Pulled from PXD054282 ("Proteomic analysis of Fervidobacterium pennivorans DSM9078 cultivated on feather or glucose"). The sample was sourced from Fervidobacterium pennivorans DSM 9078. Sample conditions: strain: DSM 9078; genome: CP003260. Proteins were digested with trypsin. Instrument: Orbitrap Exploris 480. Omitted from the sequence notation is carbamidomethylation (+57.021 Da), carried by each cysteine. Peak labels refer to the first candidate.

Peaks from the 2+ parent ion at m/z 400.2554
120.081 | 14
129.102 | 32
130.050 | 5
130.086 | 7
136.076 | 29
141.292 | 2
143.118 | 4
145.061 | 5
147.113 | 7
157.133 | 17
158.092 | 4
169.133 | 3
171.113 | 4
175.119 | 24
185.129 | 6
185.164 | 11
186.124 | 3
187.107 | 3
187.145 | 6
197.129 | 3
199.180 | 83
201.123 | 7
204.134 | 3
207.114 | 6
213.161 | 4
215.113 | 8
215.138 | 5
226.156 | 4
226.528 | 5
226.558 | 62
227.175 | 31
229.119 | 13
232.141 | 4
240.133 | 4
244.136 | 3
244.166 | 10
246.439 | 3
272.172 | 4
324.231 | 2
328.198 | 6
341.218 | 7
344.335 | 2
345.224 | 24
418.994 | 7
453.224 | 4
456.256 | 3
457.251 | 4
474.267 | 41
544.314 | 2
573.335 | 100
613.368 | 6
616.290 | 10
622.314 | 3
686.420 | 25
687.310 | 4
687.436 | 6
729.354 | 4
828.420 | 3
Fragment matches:
- internal-IG-CO, 143.118
- y1-NH3, 158.092
- internal-IG, 171.113
- y1, 175.119
- internal-LV-CO, 185.164
- a2, 199.180
- internal-VE-CO, 201.123
- internal-LV, 213.161
- y2-NH3, 215.113
- b2, 227.175
- internal-VE, 229.119
- y2, 232.141
- y3-NH3, 328.198
- y3, 345.224
- y4-H2O, 456.256
- y4, 474.267
- y5, 573.335
- y6, 686.420
Candidate peptides:
* LLVEIGR (confidence 99%)
PTMs: none
Molecular formula: C36H66N10O10
Calculated monoisotopic mass: 798.4963 Da
Precursor error: -0.1 ppm
Intensity explained: 56%
Protein: Fe-S oxidoreductase (Ferpe_0402, H9UAJ9)
Organism: Fervidobacterium pennivorans
Residues the ladder does not order: none